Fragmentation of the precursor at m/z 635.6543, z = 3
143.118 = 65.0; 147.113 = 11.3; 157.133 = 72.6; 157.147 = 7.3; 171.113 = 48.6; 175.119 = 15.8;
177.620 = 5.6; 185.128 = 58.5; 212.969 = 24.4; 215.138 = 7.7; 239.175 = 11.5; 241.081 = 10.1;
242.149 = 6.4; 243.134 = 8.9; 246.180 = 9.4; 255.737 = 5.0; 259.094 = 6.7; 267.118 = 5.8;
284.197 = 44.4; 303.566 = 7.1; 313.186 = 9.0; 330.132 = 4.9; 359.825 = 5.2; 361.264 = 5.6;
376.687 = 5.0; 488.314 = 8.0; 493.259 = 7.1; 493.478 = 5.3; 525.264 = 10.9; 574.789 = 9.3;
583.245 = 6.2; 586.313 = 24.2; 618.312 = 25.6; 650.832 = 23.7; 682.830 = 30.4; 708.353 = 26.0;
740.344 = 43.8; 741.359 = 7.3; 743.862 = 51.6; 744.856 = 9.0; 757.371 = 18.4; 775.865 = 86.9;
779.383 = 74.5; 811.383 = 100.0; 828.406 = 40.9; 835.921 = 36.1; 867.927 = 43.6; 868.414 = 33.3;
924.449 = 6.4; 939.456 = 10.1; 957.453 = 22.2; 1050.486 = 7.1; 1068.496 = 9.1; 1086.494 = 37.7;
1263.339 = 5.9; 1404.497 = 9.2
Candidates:
- GILAADESVGTM[Oxidation]GN[Deamidated]RLQR | weak
- GILAADESVGTM[Oxidation]GNRLQ[Deamidated]R | weak
Localization is not certain.
Protein match: Fructose-bisphosphate aldolase B (ALDOB, Q3T0S5)
Protein positions: 29-46
Neutral mass: 1903.941 Da
Peak identities (best match):
  143.118 a2
  157.133 LA-28 internal
  171.113 b2
  175.119 y1
  185.128 LA internal
  242.149 LQ internal
  284.197 b3
  493.259 y9-64(2+)
  525.264 y9(2+)
  574.789 y10(2+)
  586.313 y11-64(2+)
  618.312 y11(2+)
  650.832 y12-64(2+)
  682.830 y12(2+)
  740.344 y13(2+)
  743.862 y14-64(2+)
  757.371 b8
  775.865 y14(2+)
  779.383 y15-64(2+)
  811.383 y15(2+)
  835.921 y16-64(2+)
  867.927 y16(2+)

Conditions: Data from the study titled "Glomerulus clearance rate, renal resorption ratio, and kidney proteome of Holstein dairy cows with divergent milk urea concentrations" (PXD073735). Species sampled: Bos taurus. Conditions of this sample: strain: German Holstein; material: kidney cortex and medulla; medium: total mixed ration, 15% crude protein. Cleaved with trypsin. Tandem mass spectra were obtained on Q Exactive HF.